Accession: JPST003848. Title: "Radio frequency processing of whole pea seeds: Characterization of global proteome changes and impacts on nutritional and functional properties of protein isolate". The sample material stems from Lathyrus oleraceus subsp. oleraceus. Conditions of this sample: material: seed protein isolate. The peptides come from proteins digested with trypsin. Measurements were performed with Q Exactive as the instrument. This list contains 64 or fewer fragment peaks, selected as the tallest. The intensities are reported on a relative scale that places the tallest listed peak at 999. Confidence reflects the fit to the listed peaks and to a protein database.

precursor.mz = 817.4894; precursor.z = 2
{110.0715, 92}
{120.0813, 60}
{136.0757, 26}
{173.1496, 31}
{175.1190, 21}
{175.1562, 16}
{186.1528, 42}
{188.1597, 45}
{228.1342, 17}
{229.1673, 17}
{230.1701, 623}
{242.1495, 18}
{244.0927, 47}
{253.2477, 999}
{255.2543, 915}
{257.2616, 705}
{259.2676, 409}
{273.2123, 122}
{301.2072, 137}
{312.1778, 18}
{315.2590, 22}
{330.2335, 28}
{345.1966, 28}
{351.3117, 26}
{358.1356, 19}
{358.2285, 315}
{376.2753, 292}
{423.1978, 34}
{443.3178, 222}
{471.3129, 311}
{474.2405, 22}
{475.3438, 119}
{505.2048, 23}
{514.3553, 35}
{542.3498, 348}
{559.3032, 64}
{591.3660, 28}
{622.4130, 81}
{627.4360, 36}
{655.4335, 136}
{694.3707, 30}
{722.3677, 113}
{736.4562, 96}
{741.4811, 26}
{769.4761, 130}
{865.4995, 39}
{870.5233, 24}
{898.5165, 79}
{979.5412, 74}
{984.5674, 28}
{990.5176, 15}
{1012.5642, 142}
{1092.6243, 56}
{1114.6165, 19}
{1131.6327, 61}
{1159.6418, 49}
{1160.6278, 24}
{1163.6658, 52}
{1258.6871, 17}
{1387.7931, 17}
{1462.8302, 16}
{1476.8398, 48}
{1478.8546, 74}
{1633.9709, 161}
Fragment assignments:
| m/z | ion |
|---|---|
| 376.2753 | y1 |
| 475.3438 | y2 |
| 622.4130 | y3 |
| 736.4562 | y4 |
| 865.4995 | y5 |
| 979.5412 | y6 |
| 1092.6243 | y7 |
| 1163.6658 | y8 |
| 301.2072 | b1 |
| 358.2285 | b2 |
| 471.3129 | b3 |
| 542.3498 | b4 |
| 655.4335 | b5 |
| 769.4761 | b6 |
| 898.5165 | b7 |
| 1012.5642 | b8 |
| 273.2123 | a1 |
| 330.2335 | a2 |
| 443.3178 | a3 |
| 514.3553 | a4 |
| 627.4360 | a5 |
| 741.4811 | a6 |
| 870.5233 | a7 |
| 984.5674 | a8 |
| 1633.9709 | precursor |
| 242.1495 | int. GIA |
| 358.1356 | int. NEN |
| 505.2048 | int. NENF |
| 120.0813 | F immonium |
| 230.1701 | tag ion |
Putative peptide: (+229.16)-AGIALNENFVK(+229.16)
Confidence: confident
Other candidates: none
Mods: a TMT 6/10/11-plex tag on the N-terminus and a TMT 6/10/11-plex tag on K11
Calculated monoisotopic mass: 1632.9605 Da
Explained intensity: 48%
Backbone bonds with an ion: 10 of 10
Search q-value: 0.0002
Observed mass: 1632.964 Da
Residues the ladder does not order: none